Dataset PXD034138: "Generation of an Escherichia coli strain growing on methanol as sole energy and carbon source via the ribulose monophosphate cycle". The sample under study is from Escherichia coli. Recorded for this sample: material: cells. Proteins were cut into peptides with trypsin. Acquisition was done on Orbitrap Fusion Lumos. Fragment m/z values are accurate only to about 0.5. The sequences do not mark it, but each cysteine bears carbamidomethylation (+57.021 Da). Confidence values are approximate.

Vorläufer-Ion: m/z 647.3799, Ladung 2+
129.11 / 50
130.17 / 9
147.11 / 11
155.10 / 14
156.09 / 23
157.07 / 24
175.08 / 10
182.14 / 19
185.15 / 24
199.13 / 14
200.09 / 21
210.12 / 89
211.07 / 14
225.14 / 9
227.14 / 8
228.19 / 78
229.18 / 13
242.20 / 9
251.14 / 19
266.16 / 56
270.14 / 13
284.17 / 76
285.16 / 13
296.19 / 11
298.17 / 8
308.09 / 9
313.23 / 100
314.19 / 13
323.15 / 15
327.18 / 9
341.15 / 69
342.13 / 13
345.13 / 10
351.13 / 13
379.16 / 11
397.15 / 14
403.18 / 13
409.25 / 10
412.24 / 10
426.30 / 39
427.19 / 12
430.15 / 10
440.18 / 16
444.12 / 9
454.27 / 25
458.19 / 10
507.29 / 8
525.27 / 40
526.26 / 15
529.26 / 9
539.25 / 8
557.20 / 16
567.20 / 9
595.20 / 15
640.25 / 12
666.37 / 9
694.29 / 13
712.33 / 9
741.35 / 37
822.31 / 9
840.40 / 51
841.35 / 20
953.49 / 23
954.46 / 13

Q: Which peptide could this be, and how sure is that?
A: VQLKTEHLPTK
Conf.: 99%

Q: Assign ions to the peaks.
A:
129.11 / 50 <y1-18>
130.17 / 9 <?>
147.11 / 11 <y1>
155.10 / 14 <?>
156.09 / 23 <?>
157.07 / 24 <?>
175.08 / 10 <?>
182.14 / 19 <?>
185.15 / 24 <?>
199.13 / 14 <?>
200.09 / 21 <a2>
210.12 / 89 <b2-18>
211.07 / 14 <?>
225.14 / 9 <?>
227.14 / 8 <?>
228.19 / 78 <b2>
229.18 / 13 <?>
242.20 / 9 <?>
251.14 / 19 <?>
266.16 / 56 <?>
270.14 / 13 <?>
284.17 / 76 <?>
285.16 / 13 <?>
296.19 / 11 <?>
298.17 / 8 <y5^2>
308.09 / 9 <?>
313.23 / 100 <a3>
314.19 / 13 <?>
323.15 / 15 <b3-18>
327.18 / 9 <y3-18>
341.15 / 69 <b3>
342.13 / 13 <?>
345.13 / 10 <y3>
351.13 / 13 <?>
379.16 / 11 <?>
397.15 / 14 <?>
403.18 / 13 <?>
409.25 / 10 <?>
412.24 / 10 <?>
426.30 / 39 <?>
427.19 / 12 <?>
430.15 / 10 <?>
440.18 / 16 <?>
444.12 / 9 <?>
454.27 / 25 <?>
458.19 / 10 <y4>
507.29 / 8 <?>
525.27 / 40 <?>
526.26 / 15 <?>
529.26 / 9 <?>
539.25 / 8 <?>
557.20 / 16 <?>
567.20 / 9 <?>
595.20 / 15 <y5>
640.25 / 12 <?>
666.37 / 9 <?>
694.29 / 13 <?>
712.33 / 9 <?>
741.35 / 37 <?>
822.31 / 9 <?>
840.40 / 51 <?>
841.35 / 20 <?>
953.49 / 23 <y8>
954.46 / 13 <y8 13C>

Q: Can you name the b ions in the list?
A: b2 and b3.